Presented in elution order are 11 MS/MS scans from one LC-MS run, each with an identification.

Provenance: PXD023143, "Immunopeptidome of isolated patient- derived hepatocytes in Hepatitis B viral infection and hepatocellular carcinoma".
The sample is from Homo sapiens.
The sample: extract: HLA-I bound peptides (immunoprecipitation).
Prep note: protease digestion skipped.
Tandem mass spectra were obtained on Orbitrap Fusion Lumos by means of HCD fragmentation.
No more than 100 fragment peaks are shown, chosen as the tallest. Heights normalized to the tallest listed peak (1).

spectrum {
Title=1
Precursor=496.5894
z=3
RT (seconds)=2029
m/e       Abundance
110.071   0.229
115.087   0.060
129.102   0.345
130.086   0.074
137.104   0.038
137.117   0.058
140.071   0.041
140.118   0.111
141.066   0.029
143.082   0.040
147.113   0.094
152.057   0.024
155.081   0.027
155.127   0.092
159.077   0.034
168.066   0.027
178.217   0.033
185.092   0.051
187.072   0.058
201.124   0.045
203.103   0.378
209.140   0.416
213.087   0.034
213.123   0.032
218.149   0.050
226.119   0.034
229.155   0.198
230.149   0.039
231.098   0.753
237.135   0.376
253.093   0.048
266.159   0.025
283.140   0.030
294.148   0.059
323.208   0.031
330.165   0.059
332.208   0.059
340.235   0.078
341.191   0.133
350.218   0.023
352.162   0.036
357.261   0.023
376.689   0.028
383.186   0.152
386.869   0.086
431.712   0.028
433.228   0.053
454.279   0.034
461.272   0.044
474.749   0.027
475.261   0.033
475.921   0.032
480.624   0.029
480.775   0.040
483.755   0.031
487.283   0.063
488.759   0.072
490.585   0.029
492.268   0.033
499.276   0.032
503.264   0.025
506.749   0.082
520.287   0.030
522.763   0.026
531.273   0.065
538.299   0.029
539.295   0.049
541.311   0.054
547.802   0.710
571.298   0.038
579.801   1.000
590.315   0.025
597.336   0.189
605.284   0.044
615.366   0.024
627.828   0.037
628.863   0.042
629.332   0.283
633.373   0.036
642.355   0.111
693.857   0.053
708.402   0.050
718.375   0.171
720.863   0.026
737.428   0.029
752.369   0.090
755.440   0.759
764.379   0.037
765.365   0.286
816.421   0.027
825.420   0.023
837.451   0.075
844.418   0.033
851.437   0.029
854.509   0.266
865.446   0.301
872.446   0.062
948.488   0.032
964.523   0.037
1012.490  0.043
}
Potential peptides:
1. TEVPGPRSQELM(+15.99)K, 99%
Molecular formula: C62H106N18O22S; Error: +0.9 ppm; Protein match: 4-aminobutyrate aminotransferase, mitochondrial (ABAT, P80404); Precursor neutral mass: 1486.746 Da
Identified fragments:
| m/z | ion |
|---|---|
| 129.10 | y1-H2O |
| 130.09 | y1-NH3 |
| 147.11 | y1 |
| 203.10 | a2 |
| 213.09 | b2-H2O |
| 230.15 | y2-CH4SO |
| 231.10 | b2 |
| 294.15 | y2 |
| 330.17 | b3 |
| 341.19 | internal-PRS |
| 386.87 | y10³⁺ |
| 490.59 | precursor-H2O³⁺ |
| 499.28 | y9-CH4SO²⁺ |
| 522.76 | y9-NH3²⁺ |
| 531.27 | y9²⁺ |
| 547.80 | y10-CH4SO²⁺ |
| 579.80 | y10²⁺ |
| 597.34 | y11-CH4SO²⁺ |
| 629.33 | y11²⁺ |
| 693.86 | y12²⁺ |

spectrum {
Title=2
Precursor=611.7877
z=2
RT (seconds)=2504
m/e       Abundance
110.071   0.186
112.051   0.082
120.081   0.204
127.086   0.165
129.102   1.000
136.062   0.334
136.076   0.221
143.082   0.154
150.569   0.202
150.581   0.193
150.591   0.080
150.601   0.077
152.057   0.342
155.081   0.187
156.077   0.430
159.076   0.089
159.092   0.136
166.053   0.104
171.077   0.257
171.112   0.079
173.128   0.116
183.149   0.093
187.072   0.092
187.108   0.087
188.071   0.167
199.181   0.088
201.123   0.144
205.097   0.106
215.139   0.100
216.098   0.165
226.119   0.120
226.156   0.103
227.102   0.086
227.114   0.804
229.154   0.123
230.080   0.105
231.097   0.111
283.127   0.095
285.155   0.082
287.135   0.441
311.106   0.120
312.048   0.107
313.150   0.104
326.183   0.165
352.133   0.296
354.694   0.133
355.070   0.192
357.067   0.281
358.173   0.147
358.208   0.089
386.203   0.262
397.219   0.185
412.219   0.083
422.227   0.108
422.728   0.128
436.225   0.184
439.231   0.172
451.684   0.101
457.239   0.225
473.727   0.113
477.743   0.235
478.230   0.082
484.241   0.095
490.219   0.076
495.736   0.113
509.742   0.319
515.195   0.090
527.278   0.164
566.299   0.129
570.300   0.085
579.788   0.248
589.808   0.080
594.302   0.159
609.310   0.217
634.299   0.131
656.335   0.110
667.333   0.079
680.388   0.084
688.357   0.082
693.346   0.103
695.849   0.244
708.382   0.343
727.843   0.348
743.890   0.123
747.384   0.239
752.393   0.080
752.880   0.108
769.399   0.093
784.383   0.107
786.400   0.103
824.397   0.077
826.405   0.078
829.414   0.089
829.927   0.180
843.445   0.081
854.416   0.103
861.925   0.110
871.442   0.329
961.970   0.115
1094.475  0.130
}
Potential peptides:
1. KTQGGHVYM(+15.99)W, 99%
Molecular formula: C55H79N15O15S; Error: +0.6 ppm; Precursor neutral mass: 1221.561 Da
Identified fragments:
| m/z | ion |
|---|---|
| 110.07 | immonium H |
| 136.08 | immonium Y |
| 159.09 | immonium W |
| 205.10 | y1 |
| 352.13 | y2 |
| 354.69 | b7²⁺ |
| 358.21 | b3 |
| 397.22 | b4-H2O |
| 436.23 | b8²⁺ |
| 509.74 | b9²⁺ |
| 515.20 | y3 |
| 579.79 | precursor-CH4SO²⁺ |
| 609.31 | b6 |
| 680.39 | a7 |
| 708.38 | b7 |
| 843.45 | a8 |
| 854.42 | b8-NH3 |
| 871.44 | b8 |
| 1094.48 | y9 |

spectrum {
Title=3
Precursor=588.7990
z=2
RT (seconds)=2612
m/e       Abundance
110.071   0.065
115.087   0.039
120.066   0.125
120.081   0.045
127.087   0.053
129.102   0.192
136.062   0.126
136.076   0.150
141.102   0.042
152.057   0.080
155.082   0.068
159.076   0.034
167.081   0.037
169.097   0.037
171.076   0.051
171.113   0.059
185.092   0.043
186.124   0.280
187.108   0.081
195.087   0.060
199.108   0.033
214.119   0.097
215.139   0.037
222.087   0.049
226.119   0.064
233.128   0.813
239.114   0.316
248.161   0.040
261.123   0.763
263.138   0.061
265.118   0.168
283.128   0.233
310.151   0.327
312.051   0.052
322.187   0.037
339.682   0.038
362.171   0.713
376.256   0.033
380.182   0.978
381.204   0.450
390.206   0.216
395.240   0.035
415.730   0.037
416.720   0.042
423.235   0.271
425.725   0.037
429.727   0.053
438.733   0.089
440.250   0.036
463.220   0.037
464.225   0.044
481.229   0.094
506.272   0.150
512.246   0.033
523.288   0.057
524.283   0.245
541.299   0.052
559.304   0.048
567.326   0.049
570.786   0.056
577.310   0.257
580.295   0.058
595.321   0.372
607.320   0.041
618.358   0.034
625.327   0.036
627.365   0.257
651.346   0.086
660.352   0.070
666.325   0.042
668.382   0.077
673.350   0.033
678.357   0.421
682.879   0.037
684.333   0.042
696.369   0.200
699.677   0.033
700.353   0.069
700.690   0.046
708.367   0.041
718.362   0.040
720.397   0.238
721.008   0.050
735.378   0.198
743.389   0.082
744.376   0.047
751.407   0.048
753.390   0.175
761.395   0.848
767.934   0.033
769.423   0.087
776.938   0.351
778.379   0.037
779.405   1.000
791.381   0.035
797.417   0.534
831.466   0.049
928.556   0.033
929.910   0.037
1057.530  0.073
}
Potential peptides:
1. THALTATTPYT, 99%
Molecular formula: C52H81N13O18; Error: +1.0 ppm; Protein match: D-beta-hydroxybutyrate dehydrogenase, mitochondrial (BDH1, Q02338); Precursor neutral mass: 1175.583 Da
Identified fragments:
| m/z | ion |
|---|---|
| 110.07 | immonium H |
| 120.07 | y1 |
| 136.08 | immonium Y |
| 171.11 | internal-TP-CO |
| 199.11 | internal-TP |
| 215.14 | internal-LT |
| 233.13 | internal-PY-CO |
| 239.11 | b2 |
| 261.12 | internal-PY |
| 265.12 | y2-H2O |
| 283.13 | y2 |
| 310.15 | b3 |
| 322.19 | internal-HAL |
| 339.68 | b7-H2O²⁺ |
| 362.17 | y3-H2O |
| 380.18 | y3 |
| 390.21 | b8-H2O²⁺ |
| 395.24 | a4 |
| 423.24 | b4 |
| 438.73 | b9-H2O²⁺ |
| 463.22 | y4-H2O |
| 481.23 | y4 |
| 506.27 | b5-H2O |
| 524.28 | b5 |
| 567.33 | a6 |
| 577.31 | b6-H2O |
| 595.32 | b6 |
| 678.36 | b7-H2O |
| 696.37 | b7 |
| 769.42 | a8 |
| 779.41 | b8-H2O |
| 797.42 | b8 |
| 1057.53 | b10 |

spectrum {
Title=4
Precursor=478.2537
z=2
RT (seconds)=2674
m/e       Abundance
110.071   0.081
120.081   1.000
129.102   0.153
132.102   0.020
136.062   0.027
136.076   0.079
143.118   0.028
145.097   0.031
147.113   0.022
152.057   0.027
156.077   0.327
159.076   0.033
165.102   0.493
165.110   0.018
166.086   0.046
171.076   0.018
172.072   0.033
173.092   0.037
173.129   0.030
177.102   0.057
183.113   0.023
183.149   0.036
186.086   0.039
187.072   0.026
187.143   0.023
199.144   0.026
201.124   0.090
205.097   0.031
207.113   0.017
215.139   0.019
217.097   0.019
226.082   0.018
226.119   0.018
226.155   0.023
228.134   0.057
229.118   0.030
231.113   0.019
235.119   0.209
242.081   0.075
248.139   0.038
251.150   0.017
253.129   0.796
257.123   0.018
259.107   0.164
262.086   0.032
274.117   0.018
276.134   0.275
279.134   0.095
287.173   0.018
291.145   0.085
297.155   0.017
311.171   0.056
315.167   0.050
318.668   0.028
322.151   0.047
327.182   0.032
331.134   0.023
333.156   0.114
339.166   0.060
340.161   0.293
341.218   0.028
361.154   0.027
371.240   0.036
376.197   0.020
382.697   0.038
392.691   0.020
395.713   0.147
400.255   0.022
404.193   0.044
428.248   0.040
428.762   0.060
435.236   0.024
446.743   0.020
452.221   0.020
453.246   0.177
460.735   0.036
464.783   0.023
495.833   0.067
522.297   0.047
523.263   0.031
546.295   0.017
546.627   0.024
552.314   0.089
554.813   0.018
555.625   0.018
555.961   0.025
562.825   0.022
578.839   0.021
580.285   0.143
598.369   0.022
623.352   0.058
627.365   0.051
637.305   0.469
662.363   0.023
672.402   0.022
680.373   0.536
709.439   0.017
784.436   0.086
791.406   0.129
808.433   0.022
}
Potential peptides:
1. FQGAVISPH, 99%
Molecular formula: C44H66N12O12; Error: +0.6 ppm; Protein match: Pyruvate carboxylase, mitochondrial (PC, P11498); Precursor neutral mass: 954.493 Da
Identified fragments:
| m/z | ion |
|---|---|
| 110.07 | immonium H |
| 120.08 | immonium F |
| 156.08 | y1 |
| 173.13 | internal-IS-CO |
| 183.11 | internal-IS-H2O |
| 186.09 | internal-QG |
| 201.12 | internal-IS |
| 228.13 | internal-GAV |
| 235.12 | y2-H2O |
| 248.14 | a2 |
| 253.13 | y2 |
| 257.12 | internal-QGA |
| 259.11 | b2-NH3 |
| 276.13 | b2 |
| 322.15 | y3-H2O |
| 333.16 | b3 |
| 340.16 | y3 |
| 341.22 | internal-GAVI |
| 376.20 | a4 |
| 395.71 | y8-H2O²⁺ |
| 404.19 | b4 |
| 435.24 | y4-H2O |
| 453.25 | y4 |
| 552.31 | y5 |
| 623.35 | y6 |
| 662.36 | y7-H2O |
| 680.37 | y7 |
| 791.41 | y8-NH3 |
| 808.43 | y8 |

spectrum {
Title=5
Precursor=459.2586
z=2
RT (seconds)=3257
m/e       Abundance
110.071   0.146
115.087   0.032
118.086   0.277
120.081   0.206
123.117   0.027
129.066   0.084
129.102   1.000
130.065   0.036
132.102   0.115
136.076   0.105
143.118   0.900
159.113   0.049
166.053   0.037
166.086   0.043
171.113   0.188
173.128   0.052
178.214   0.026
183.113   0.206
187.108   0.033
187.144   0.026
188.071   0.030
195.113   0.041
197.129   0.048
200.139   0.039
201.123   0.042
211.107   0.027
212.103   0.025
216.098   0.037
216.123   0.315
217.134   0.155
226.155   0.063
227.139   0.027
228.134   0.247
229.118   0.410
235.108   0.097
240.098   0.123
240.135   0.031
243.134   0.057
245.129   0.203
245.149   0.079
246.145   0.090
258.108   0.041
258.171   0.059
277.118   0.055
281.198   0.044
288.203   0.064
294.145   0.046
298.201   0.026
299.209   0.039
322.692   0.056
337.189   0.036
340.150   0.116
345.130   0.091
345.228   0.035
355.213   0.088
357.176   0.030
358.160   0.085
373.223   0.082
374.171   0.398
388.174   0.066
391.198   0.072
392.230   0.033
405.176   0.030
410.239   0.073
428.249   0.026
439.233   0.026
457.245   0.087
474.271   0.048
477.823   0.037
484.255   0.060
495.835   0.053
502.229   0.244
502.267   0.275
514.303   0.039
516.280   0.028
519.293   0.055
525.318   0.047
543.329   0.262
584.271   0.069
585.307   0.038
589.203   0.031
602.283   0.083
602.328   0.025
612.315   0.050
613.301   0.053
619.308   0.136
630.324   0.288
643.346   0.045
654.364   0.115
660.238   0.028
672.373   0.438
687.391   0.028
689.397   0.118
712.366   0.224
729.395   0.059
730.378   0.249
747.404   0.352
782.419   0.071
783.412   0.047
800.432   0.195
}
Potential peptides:
1. GLKPFEQV, 99%
Molecular formula: C43H68N10O12; Error: +0.9 ppm; Protein match: Long-chain-fatty-acid--CoA ligase 1 (ACSL1, P33121); Precursor neutral mass: 916.503 Da
Identified fragments:
| m/z | ion |
|---|---|
| 118.09 | y1 |
| 120.08 | immonium F |
| 143.12 | a2 |
| 171.11 | b2 |
| 228.13 | y2-H2O |
| 229.12 | y2-NH3 |
| 246.15 | y2 |
| 281.20 | b3-H2O |
| 299.21 | b3 |
| 357.18 | y3-H2O |
| 358.16 | y3-NH3 |
| 373.22 | internal-KPF |
| 374.17 | internal-PFE |
| 405.18 | internal-FEQ |
| 502.23 | internal-PFEQ |
| 502.27 | internal-KPFE |
| 525.32 | b5-H2O |
| 543.33 | b5 |
| 602.28 | y5-NH3 |
| 619.31 | y5 |
| 654.36 | b6-H2O |
| 672.37 | b6 |
| 729.40 | y6-H2O |
| 730.38 | y6-NH3 |
| 747.40 | y6 |
| 782.42 | b7-H2O |
| 800.43 | b7 |

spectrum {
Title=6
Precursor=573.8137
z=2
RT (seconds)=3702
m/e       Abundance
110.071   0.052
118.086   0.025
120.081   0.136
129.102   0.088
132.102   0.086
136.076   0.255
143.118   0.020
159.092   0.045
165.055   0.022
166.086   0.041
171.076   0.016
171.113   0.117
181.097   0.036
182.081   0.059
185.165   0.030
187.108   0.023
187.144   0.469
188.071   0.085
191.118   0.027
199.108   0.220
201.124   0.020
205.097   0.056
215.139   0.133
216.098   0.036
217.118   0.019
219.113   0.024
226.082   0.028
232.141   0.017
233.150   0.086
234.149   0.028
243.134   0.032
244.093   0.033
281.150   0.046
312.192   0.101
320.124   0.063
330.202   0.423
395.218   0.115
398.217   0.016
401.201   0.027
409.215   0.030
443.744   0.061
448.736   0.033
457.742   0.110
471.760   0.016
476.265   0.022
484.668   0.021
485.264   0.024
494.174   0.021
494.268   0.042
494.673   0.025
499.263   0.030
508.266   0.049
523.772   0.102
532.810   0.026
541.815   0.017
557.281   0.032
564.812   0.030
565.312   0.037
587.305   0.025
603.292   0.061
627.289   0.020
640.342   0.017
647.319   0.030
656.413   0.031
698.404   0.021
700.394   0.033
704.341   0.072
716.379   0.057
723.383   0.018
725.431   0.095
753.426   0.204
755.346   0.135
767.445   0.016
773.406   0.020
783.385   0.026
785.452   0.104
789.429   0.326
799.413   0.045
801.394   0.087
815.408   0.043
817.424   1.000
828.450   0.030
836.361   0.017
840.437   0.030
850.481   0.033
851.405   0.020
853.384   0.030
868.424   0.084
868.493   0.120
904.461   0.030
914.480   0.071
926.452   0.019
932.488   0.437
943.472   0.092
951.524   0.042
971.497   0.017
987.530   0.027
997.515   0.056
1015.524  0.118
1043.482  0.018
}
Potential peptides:
1. TLM(+15.99)ERGLPTL, 99%
Molecular formula: C49H87N13O16S; Error: +1.2 ppm; Protein match: T-complex protein 11-like protein 2 (TCP11L2, Q8N4U5); Precursor neutral mass: 1145.613 Da
Identified fragments:
| m/z | ion |
|---|---|
| 132.10 | y1 |
| 143.12 | internal-GL-CO |
| 171.11 | internal-GL |
| 181.10 | internal-PT-H2O |
| 187.14 | a2 |
| 199.11 | internal-PT |
| 215.14 | b2 |
| 233.15 | y2 |
| 312.19 | y3-H2O |
| 330.20 | y3 |
| 409.22 | b7²⁺ |
| 448.74 | b8-H2O²⁺ |
| 457.74 | b8²⁺ |
| 499.26 | b9-H2O²⁺ |
| 508.27 | b9²⁺ |
| 541.82 | precursor-CH4SO²⁺ |
| 564.81 | precursor-H2O²⁺ |
| 565.31 | precursor-H2O²⁺ isotope |
| 640.34 | b6-CH4SO |
| 647.32 | b5 |
| 656.41 | y6 |
| 704.34 | b6 |
| 753.43 | b7-CH4SO |
| 767.45 | y7-H2O |
| 785.45 | y7 |
| 789.43 | a7 |
| 799.41 | b7-H2O |
| 817.42 | b7 |
| 850.48 | b8-CH4SO |
| 868.49 | y8-CH4SO |
| 914.48 | b8 |
| 932.49 | y8 |
| 951.52 | b9-CH4SO |
| 987.53 | a9 |
| 997.52 | b9-H2O |
| 1015.52 | b9 |

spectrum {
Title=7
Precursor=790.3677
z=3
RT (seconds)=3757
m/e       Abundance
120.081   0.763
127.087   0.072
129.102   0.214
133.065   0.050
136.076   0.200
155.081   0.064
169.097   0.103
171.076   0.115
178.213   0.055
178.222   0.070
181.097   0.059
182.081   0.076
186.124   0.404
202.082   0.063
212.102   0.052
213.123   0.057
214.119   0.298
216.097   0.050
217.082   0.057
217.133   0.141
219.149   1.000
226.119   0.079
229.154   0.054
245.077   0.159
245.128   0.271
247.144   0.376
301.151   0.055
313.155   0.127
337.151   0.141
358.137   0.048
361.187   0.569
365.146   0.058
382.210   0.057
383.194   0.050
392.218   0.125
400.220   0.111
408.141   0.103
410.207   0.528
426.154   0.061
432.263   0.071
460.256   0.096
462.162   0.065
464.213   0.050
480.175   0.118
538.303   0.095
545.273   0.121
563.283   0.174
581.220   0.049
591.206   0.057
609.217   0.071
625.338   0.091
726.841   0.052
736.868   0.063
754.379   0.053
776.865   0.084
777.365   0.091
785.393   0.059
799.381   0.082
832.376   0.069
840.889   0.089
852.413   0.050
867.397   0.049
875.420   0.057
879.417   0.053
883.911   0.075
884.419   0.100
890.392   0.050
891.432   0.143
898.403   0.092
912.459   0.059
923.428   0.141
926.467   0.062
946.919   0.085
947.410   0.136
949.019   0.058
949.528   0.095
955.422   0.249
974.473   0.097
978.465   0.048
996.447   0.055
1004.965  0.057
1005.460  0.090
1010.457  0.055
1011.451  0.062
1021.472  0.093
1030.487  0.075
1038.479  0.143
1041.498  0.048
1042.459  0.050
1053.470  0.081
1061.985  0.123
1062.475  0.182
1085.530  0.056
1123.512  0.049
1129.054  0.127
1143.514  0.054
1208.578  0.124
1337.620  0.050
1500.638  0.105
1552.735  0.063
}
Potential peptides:
1. FVNVNDQTNEGIM(+15.99)HESKPFF, 99%
Molecular formula: C105H153N27O34S; Error: +0.8 ppm; Protein match: Carbamoyl-phosphate synthase [ammonia], mitochondrial (CPS1, P31327); Precursor neutral mass: 2368.081 Da
Identified fragments:
| m/z | ion |
|---|---|
| 120.08 | immonium F |
| 186.12 | internal-VN-CO |
| 214.12 | internal-VN |
| 216.10 | internal-TN |
| 217.08 | internal-ES |
| 217.13 | internal-PF-CO |
| 219.15 | a2 |
| 245.13 | internal-PF |
| 247.14 | b2 |
| 313.16 | y2 |
| 358.14 | internal-NDQ |
| 361.19 | b3 |
| 410.21 | y3 |
| 432.26 | a4 |
| 460.26 | b4 |
| 538.30 | y4 |
| 625.34 | y5 |
| 754.38 | y6 |
| 776.87 | y13²⁺ |
| 777.37 | y13²⁺ isotope |
| 799.38 | b7-H2O |
| 832.38 | y14-NH3²⁺ |
| 840.89 | y14²⁺ |
| 891.43 | y7 |
| 898.40 | y15²⁺ |
| 923.43 | y16-CH4SO²⁺ |
| 946.92 | y16-NH3²⁺ |
| 955.42 | y16²⁺ |
| 974.47 | y8-CH4SO |
| 996.45 | y17-NH3²⁺ |
| 1004.97 | y17²⁺ |
| 1005.46 | y17²⁺ isotope |
| 1038.48 | y8 |
| 1053.47 | y18-NH3²⁺ |
| 1061.99 | y18²⁺ |
| 1143.51 | b10-H2O |
| 1208.58 | y10 |
| 1337.62 | y11 |

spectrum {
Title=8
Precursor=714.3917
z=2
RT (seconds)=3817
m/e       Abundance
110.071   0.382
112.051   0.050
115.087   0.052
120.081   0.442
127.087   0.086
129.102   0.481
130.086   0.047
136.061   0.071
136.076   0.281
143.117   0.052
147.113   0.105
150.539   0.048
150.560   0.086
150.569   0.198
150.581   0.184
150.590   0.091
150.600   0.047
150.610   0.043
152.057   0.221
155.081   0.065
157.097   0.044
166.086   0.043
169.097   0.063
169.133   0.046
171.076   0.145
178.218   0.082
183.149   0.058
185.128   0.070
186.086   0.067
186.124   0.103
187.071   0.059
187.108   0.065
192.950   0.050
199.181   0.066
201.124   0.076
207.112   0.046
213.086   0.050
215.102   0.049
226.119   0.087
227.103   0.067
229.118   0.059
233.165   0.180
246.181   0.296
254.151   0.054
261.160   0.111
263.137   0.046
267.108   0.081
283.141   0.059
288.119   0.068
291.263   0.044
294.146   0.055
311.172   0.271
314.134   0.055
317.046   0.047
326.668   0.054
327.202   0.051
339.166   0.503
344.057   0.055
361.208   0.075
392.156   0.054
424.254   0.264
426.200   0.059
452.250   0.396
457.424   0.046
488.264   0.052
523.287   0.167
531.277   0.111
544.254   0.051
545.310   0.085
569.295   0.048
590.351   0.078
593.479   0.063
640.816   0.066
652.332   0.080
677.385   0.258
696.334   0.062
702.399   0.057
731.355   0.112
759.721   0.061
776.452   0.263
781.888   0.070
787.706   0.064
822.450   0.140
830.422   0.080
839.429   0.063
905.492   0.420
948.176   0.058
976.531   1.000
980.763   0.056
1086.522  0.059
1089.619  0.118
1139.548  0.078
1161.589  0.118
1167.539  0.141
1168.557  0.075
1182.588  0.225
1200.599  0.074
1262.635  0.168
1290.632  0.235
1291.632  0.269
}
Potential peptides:
1. (-17.03)-QNLIAEVSTKDVK, 99%
Molecular formula: C62H106N16O22; Error: +1.5 ppm; Protein match: Carbamoyl-phosphate synthase [ammonia], mitochondrial (CPS1, P31327); Precursor neutral mass: 1426.769 Da
Identified fragments:
| m/z | ion |
|---|---|
| 129.10 | y1-H2O |
| 130.09 | y1-NH3 |
| 147.11 | y1 |
| 246.18 | y2 |
| 311.17 | a3 |
| 339.17 | b3 |
| 361.21 | y3 |
| 424.25 | a4 |
| 452.25 | b4 |
| 523.29 | b5 |
| 545.31 | y10²⁺ |
| 590.35 | y5 |
| 652.33 | b6 |
| 677.39 | y6 |
| 776.45 | y7 |
| 905.49 | y8 |
| 976.53 | y9 |
| 1089.62 | y10 |

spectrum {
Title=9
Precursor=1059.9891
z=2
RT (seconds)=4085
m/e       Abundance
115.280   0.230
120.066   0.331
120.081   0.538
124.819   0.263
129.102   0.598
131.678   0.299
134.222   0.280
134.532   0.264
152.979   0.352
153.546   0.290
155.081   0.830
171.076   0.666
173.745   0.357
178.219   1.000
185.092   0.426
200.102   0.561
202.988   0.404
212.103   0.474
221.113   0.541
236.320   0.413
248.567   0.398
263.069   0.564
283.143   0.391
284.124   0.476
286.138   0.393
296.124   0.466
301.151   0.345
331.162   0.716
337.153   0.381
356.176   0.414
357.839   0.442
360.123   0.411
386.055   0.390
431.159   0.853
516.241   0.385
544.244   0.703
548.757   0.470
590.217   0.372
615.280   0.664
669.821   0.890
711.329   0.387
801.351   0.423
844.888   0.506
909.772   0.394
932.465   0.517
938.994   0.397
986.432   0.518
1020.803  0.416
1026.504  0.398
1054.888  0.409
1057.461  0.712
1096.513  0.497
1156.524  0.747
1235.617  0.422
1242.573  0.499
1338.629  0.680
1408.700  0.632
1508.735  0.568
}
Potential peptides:
1. M(+15.99)DPALAAQYEHDLEVAQTT, 90%
Molecular formula: C90H139N23O34S; Error: +2.9 ppm; Protein match: GTP-binding nuclear protein Ran (RAN, P62826); Precursor neutral mass: 2117.964 Da
Identified fragments:
| m/z | ion |
|---|---|
| 120.07 | y1 |
| 221.11 | y2 |
| 263.07 | b2 |
| 296.12 | b3-CH4SO |
| 331.16 | y3-H2O |
| 360.12 | b3 |
| 431.16 | b4 |
| 544.24 | b5 |
| 615.28 | b6 |

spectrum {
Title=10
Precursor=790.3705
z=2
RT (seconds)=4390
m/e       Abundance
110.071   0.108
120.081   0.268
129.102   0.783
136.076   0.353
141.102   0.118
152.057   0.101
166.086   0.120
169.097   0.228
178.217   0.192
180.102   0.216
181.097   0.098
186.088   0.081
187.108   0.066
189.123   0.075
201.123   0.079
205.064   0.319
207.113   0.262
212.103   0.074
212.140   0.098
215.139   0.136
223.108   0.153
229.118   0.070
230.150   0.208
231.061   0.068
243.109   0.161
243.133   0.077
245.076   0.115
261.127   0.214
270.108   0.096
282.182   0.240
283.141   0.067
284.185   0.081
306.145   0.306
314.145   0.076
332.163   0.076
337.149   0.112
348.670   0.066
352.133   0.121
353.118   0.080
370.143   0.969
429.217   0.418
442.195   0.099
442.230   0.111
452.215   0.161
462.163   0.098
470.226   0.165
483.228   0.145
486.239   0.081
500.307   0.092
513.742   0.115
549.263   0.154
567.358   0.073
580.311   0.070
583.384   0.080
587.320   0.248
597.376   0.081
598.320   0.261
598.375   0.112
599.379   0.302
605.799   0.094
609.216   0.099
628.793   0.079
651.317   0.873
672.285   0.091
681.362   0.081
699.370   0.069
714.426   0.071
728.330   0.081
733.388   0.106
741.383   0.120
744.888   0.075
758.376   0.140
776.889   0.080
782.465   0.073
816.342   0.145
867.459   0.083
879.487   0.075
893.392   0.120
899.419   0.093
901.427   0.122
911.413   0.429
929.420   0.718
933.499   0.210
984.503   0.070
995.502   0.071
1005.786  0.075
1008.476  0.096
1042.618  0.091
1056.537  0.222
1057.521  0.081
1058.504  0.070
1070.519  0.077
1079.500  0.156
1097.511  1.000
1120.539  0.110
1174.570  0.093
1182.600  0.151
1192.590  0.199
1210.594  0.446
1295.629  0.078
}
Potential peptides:
1. DDTKPDGSLPAIM(+15.99)GF, 99%
Molecular formula: C68H106N16O25S; Error: +1.8 ppm; Protein match: Amine oxidase [flavin-containing] A (MAOA, P21397); Precursor neutral mass: 1578.726 Da
Identified fragments:
| m/z | ion |
|---|---|
| 120.08 | immonium F |
| 166.09 | y1 |
| 223.11 | y2 |
| 231.06 | b2 |
| 270.11 | internal-PDG |
| 282.18 | internal-LPA |
| 306.15 | y3-CH4SO |
| 332.16 | internal-AIM(+15.99) |
| 352.13 | y3-H2O |
| 370.14 | y3 |
| 429.22 | internal-PAIM(+15.99) |
| 442.20 | b4-H2O |
| 442.23 | internal-DTKP |
| 470.23 | internal-PDGSL |
| 483.23 | y4 |
| 486.24 | internal-PAIM(+15.99)G |
| 513.74 | b10²⁺ |
| 549.26 | b11²⁺ |
| 587.32 | y6-CH4SO |
| 605.80 | b12²⁺ |
| 651.32 | y6 |
| 672.29 | b6 |
| 816.34 | b8 |
| 901.43 | a9 |
| 911.41 | b9-H2O |
| 929.42 | b9 |
| 1008.48 | b10-H2O |
| 1056.54 | y11-CH4SO |
| 1079.50 | b11-H2O |
| 1097.51 | b11 |
| 1120.54 | y11 |
| 1182.60 | a12 |
| 1192.59 | b12-H2O |
| 1210.59 | b12 |

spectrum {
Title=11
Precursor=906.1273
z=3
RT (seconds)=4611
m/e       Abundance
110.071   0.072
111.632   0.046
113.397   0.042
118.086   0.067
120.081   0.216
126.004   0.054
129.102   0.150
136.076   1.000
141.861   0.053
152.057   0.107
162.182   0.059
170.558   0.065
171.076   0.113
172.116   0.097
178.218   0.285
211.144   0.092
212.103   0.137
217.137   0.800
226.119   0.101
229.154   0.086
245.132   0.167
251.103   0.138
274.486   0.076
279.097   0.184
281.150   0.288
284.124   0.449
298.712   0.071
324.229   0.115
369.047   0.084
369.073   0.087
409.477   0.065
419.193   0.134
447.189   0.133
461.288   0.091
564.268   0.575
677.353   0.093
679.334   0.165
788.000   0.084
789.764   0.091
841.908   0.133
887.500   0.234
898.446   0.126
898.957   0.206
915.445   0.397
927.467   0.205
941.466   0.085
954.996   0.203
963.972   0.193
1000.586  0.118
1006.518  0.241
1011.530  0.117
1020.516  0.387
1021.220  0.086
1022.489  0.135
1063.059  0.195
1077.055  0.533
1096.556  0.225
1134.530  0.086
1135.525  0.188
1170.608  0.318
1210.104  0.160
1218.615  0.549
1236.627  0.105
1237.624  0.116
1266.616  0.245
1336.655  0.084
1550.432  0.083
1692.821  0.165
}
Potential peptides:
1. MIGENVDEKHLPTLDHPIIPADYV, 90%
Molecular formula: C122H190N30O38S; Error: +0.8 ppm; Protein match: Carbamoyl-phosphate synthase [ammonia], mitochondrial (CPS1, P31327); Precursor neutral mass: 2715.360 Da
Identified fragments:
| m/z | ion |
|---|---|
| 110.07 | immonium H |
| 118.09 | y1 |
| 136.08 | immonium Y |
| 211.14 | internal-LP |
| 217.14 | a2 |
| 245.13 | b2 |
| 251.10 | internal-DY-CO |
| 279.10 | internal-DY |
| 281.15 | y2 |
| 284.12 | internal-PAD |
| 324.23 | internal-PII |
| 447.19 | internal-PADY |
| 461.29 | internal-HPII |
| 564.27 | y5 |
| 677.35 | y6 |
| 915.45 | b16²⁺ |
| 963.97 | b17²⁺ |
| 1020.52 | b18²⁺ |
| 1077.06 | b19²⁺ |
| 1135.53 | b10-H2O |
| 1210.10 | b22-NH3²⁺ |
| 1218.62 | b22²⁺ |
| 1236.63 | y22²⁺ |
| 1266.62 | b11 |
| 1692.82 | b15 |